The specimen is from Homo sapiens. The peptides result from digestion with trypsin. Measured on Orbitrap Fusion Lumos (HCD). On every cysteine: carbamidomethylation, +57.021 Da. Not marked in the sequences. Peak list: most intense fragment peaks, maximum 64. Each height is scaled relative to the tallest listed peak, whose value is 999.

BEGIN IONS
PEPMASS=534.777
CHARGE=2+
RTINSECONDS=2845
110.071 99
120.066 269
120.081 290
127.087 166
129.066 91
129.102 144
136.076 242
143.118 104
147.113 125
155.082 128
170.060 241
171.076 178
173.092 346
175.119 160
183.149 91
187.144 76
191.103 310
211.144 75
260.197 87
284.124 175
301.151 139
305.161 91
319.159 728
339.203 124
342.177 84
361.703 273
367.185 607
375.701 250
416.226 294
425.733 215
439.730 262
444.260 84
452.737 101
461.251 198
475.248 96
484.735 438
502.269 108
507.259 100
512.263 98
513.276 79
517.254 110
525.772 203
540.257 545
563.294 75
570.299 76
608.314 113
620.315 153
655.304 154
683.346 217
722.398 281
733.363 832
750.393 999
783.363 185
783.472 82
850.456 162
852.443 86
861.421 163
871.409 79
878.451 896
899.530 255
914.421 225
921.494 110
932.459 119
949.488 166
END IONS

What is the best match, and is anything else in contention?
GRYYPLQAT
P(correct): 95%

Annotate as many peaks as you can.
120.066 y1, 191.103 y2, 319.159 y3, 540.257 b4, 750.393 b6, 375.701 b6 2+, 878.451 b7, 439.730 b7 2+, 949.488 b8, 475.248 b8 2+, 173.092 y2-H2O, 301.151 y3-H2O, 733.363 b6-NH3, 367.185 b6-NH3 2+, 861.421 b7-NH3, 932.459 b8-NH3, 512.263 a4, 722.398 a6, 850.456 a7, 921.494 a8, 525.772 p-H2O 2+, 183.149 int PL-CO, 211.144 int PL, 339.203 int PLQ, 502.269 int YPLQ, 136.076 imm. Y

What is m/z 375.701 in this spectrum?
That's b6 2+ at m/z 375.701, in other words the first 6 residues (GRYYPL), charge 2+.